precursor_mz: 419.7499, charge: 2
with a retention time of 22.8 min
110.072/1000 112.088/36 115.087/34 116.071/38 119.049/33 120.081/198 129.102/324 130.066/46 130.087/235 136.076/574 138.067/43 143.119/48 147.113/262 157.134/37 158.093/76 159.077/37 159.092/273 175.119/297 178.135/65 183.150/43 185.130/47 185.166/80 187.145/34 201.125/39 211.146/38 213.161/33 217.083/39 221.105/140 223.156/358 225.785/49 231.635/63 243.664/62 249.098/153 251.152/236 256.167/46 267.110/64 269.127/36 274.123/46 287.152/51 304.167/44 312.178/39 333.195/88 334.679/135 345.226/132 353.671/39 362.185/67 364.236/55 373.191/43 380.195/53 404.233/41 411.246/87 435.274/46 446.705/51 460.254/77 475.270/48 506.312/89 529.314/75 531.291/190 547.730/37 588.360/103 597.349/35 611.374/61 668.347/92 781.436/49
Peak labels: imm. H (110.072), y1-H2O (129.102), y1-NH3 (130.087), y1 (147.113), imm. W (159.092), a2 (223.156), b2 (251.152), int LAA (256.167), y2 (333.195), b3 (364.236), y3 (404.233), prec-NH3 2+ (411.246), b4 (435.274), y4 (475.270), b5 (506.312), y5 (588.360)
Plausible peptides:
- HILAAWK, almost certain, 98%
PTMs: none; Elemental formula: C41H63N11O8; Monoisotopic mass: 837.4861 Da; Mass error: -1.0 ppm; Share of listed intensity explained: 46%; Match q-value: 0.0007; Neutral mass: 837.485 Da; Residues whose order the peaks leave open: H1-I2

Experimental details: The protease used was trypsin. For these spectra the fragmentation method was HCD.